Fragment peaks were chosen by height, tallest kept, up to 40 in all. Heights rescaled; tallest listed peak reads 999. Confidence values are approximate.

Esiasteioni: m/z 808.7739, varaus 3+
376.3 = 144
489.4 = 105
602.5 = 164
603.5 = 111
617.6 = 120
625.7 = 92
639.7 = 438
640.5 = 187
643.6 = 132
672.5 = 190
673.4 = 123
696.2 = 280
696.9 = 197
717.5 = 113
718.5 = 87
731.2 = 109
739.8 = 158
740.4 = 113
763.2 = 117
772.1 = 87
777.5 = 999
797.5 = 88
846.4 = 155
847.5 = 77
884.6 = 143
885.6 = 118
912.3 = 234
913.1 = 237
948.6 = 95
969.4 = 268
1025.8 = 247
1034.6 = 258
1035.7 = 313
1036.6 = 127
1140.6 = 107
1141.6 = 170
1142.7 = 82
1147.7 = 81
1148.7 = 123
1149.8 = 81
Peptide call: (tmt)-EELAPDQQHLSTEDLIK(tmt)
P(correct): 0.99
Chemical formula: C100[13C]8H176N24[15N]2O36
Precursor mass error: +2.0 ppm
Taxon: Homo sapiens
Ion assignments: 376.3 = y1, 489.4 = y2, 602.5 = y3, 639.7 = b9^2, 672.5 = b4, 696.2 = b10^2, 717.5 = y4, 846.4 = y5, 847.5 = y5 13C, 884.6 = b6, 912.3 = b14^2 or y14^2, 969.4 = y15^2, 1034.6 = y7, 1140.6 = b8, 1147.7 = y8

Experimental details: The sample material stems from Homo sapiens. Recorded for this sample: run type: fraction series; strain: Jurkat; material: cells; health: T-cell acute lymphoblastic leukemia cell line; time: 4 hours; tmt channels: vehicle (DMSO) x3, ALV1 1 µM, ALV2 1 µM; fraction: 10. The digest was prepared with trypsin. Note that the data were acquired on Orbitrap Fusion Lumos with CID fragmentation. Fragment tolerance: 0.5 m/z.